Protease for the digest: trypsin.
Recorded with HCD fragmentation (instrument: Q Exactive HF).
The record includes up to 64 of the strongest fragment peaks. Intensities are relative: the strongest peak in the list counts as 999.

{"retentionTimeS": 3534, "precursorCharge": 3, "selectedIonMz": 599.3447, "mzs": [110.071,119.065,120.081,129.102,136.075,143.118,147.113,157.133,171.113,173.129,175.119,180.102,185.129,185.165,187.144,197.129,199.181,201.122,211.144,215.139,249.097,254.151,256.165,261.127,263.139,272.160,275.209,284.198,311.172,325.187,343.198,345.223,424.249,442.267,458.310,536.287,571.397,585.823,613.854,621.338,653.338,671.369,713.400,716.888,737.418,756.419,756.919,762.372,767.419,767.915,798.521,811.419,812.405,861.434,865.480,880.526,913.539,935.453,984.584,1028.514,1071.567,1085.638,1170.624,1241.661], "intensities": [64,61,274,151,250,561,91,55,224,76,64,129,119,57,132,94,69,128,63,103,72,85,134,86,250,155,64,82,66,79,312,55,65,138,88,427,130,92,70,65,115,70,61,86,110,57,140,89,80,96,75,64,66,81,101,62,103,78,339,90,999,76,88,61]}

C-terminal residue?
It is lysine (K).

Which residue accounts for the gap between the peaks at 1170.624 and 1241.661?
Between the peaks lies a gap of 71.037, matching alanine (A), for which the residue mass is 71.037.

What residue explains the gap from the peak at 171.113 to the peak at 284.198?
The match is leucine or isoleucine (L/I): gap 113.085, residue mass 113.084.

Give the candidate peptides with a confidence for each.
{"GIISALAVPLVEEDKNK": 0.99}

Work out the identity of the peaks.
129.102 [y1-H2O] | 143.118 [a2] | 147.113 [y1] | 171.113 [b2] | 254.151 [int. ISA-H2O] | 256.165 [int. ALA] | 272.160 [int. ISA] | 284.198 [b3] | 343.198 [int. SALA] | 424.249 [b5-H2O] | 442.267 [b5] | 536.287 [y9^2+] | 585.823 [y10^2+] | 621.338 [y11^2+] | 713.400 [y13^2+] | 756.919 [y14^2+] | 762.372 [y6] | 861.434 [y7] | 1071.567 [y9] | 1170.624 [y10] | 1241.661 [y11]
Probably co-isolated: LTADNLLLLGR, 2+, precursor 599.86. Ions: 175.119 [y1] | 215.139 [b2] | 345.223 [y3] | 458.310 [y4] | 798.521 [y7] | 984.584 [y9] | 1085.638 [y10]